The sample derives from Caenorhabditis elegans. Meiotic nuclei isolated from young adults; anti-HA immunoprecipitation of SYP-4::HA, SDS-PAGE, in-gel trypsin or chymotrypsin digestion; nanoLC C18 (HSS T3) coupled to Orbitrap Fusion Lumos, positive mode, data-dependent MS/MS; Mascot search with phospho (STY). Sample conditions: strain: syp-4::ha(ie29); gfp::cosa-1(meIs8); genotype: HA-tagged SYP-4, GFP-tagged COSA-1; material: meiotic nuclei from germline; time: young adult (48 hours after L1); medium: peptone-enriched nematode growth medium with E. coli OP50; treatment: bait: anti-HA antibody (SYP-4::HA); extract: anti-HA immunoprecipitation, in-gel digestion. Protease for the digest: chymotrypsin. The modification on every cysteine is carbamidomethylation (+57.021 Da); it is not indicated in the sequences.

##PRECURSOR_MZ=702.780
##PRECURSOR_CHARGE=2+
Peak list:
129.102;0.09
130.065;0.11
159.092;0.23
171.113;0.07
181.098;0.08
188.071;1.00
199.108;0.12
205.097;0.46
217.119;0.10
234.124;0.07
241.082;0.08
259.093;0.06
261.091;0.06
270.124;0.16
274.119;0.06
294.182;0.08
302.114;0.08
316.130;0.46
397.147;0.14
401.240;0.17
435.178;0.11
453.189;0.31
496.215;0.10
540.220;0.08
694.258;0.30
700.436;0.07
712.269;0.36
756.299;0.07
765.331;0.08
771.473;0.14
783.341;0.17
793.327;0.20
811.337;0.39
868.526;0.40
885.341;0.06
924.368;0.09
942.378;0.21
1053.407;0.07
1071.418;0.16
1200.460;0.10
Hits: {"EWHSGDVMEEW": "99%"}
Mods: none
Formula: C62H81N15O21S
Calculated mass: 1403.5452 Da
Cleavages seen: 8 of 10
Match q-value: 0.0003
From protein: NADH dehydrogenase [ubiquinone] 1 alpha subcomplex subunit 10, mitochondrial (nuo-4, Q21233)
Protein positions: 301-311
Organism: Caenorhabditis elegans
Measured neutral mass: 1403.545 Da
Residues the ladder does not order: E1-W2, G5-D6
Marked peaks:
m/z 205.097: y1
m/z 316.130: b2
m/z 453.189: b3
m/z 540.220: b4
m/z 712.269: b6
m/z 811.337: b7
m/z 942.378: b8
m/z 1071.418: b9
m/z 1200.460: b10
m/z 435.178: b3-H2O
m/z 793.327: b7-H2O
m/z 924.368: b8-H2O
m/z 1053.407: b9-H2O
m/z 783.341: a7
m/z 241.082: EE-H2O internal
m/z 259.093: EE internal
m/z 261.091: ME internal
m/z 397.147: HSGD internal
m/z 159.092: Imm-W